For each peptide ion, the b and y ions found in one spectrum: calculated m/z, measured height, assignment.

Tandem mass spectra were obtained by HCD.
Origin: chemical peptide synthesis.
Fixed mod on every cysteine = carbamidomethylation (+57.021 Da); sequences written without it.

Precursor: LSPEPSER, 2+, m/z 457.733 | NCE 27
175.119 10 y(1)
201.123 100 b(2)
244.627 20 y(4) 2+
357.674 999 y(6) 2+
401.190 70 y(7) 2+
488.246 500 y(4)
617.289 50 y(5)
714.342 320 y(6)
801.374 30 y(7)

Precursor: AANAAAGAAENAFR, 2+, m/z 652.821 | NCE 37
143.081 310 b(2)
175.119 250 y(1)
257.124 999 b(3)
322.187 80 y(2)
328.162 490 b(4)
393.224 60 y(3)
399.199 140 b(5)
470.236 30 b(6)
507.267 250 y(4)
527.257 20 b(7)
598.294 10 b(8)
636.310 110 y(5)
707.347 260 y(6)
778.384 170 y(7)
835.406 949 y(8)
906.443 929 y(9)
977.480 559 y(10)
1048.517 140 y(11)
1162.560 20 y(12)

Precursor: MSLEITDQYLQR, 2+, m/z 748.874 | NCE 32
175.119 150 y(1)
219.080 200 b(2)
303.178 110 y(2)
332.164 110 b(3)
416.262 110 y(3)
461.206 220 b(4)
574.291 20 b(5)
579.325 120 y(4)
707.383 330 y(5)
822.410 290 y(6)
923.458 999 y(7)
1036.542 609 y(8)
1165.585 390 y(9)
1278.669 110 y(10)
1365.701 80 y(11)

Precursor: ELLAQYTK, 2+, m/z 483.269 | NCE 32
147.113 150 y(1)
243.134 200 b(2)
248.160 230 y(2)
356.218 20 b(3)
362.205 50 y(6) 2+
411.224 390 y(3)
539.282 280 y(4)
610.320 999 y(5)
723.404 619 y(6)
836.488 30 y(7)

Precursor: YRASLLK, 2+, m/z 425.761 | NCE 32
147.113 519 y(1)
239.624 10 b(4) 2+
260.197 110 y(2)
320.172 40 b(2)
391.209 10 b(3)
478.241 220 b(4)
531.350 30 y(5)
591.325 999 b(5)
704.409 490 b(6)

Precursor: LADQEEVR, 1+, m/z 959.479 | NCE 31
175.119 380 y(1)
274.187 380 y(2)
403.230 220 y(3)
428.214 60 b(4)
532.273 90 y(4)
660.331 999 y(5)
686.299 100 b(6)
775.358 100 y(6)

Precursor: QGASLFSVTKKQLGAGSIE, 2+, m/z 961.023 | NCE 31
148.060 300 y(1)
186.087 330 b(2)
257.124 519 b(3)
261.145 290 y(2)
344.156 330 b(4)
405.198 80 y(4)
457.241 190 b(5)
476.235 140 y(5)
533.257 260 y(6)
574.327 50 b(11) 2+
604.309 170 b(6)
646.341 250 y(7)
659.372 180 y(13) 2+
732.906 180 y(14) 2+
758.928 190 b(15) 2+
774.399 180 y(8)
787.438 70 b(16) 2+
789.448 90 y(15) 2+
830.954 190 b(17) 2+
832.965 190 y(16) 2+
868.483 110 y(17) 2+
887.497 330 b(18) 2+
896.994 180 y(18) 2+
902.494 450 y(9)
1030.589 250 y(10)
1131.637 659 y(11)
1147.647 130 b(11)
1230.705 270 y(12)
1275.706 150 b(12)
1317.737 999 y(13)
1388.790 220 b(13)
1464.806 490 y(14)
1577.890 120 y(15)

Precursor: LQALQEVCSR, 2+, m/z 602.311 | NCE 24
175.119 60 y(1)
242.150 639 b(2)
262.151 40 y(2)
313.187 380 b(3)
389.679 50 y(6) 2+
422.182 130 y(3)
426.271 90 b(4)
521.250 140 y(4)
545.769 140 y(9) 2+
650.293 300 y(5)
778.351 460 y(6)
782.441 40 b(7)
891.435 320 y(7)
962.472 999 y(8)